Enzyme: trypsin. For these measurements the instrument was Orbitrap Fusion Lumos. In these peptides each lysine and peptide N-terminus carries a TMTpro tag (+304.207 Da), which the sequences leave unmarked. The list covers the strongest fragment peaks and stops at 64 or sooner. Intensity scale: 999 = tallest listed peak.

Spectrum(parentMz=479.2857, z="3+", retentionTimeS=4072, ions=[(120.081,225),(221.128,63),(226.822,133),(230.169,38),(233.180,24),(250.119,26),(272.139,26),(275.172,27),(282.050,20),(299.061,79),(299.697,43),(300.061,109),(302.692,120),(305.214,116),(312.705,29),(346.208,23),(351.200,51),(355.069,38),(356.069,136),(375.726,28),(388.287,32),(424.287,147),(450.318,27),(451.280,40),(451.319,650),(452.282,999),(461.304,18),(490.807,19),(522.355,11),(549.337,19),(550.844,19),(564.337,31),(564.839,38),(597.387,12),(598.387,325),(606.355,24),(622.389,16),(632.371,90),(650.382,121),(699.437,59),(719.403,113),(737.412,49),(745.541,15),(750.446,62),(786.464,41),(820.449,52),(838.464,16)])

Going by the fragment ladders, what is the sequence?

The precursor appears at m/z 479.2857 with charge 3+; its neutral mass is 1434.835 Da.

y-ion ladder, read starting at the C-terminus, from H2O plus a proton (19.018):
y1 451.319: +432.301 = K(+304.21)
y2 598.387: +147.068 = F
y3 699.437: +101.050 = T
y4 786.464: +87.027 = S
From the end of the y ladder to the whole peptide (MH+): 649.38 = an unread stretch

b series from the N-terminal end, starting value H+ (1.007):
b1 452.282: +451.275 = F with the terminal +304.21
b2 549.337: +97.055 = P
b3 650.382: +101.045 = T
b4 737.412: +87.030 = S
b5 838.464: +101.052 = T
Whole peptide (MH+, less water) minus the last b ion: 579.37 = a gap, perhaps F + K(+304.21)

The spectrum is assigned to FPTSTFK, calculated mass 1434.837 Da.

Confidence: 0.99
Matched peaks: 452.282 (b1), 451.319 (y1), 598.387 (y2), 120.081 (immonium F), 424.287 (a1), 650.382 (b3), 305.214 (cleaved tag), 719.403 (b4-H2O), 632.371 (b3-H2O), 699.437 (y3), 820.449 (b5-H2O), 737.412 (b4), 299.697 (y2++), 786.464 (y4), 549.337 (b2), 838.464 (b5), 622.389 (a3)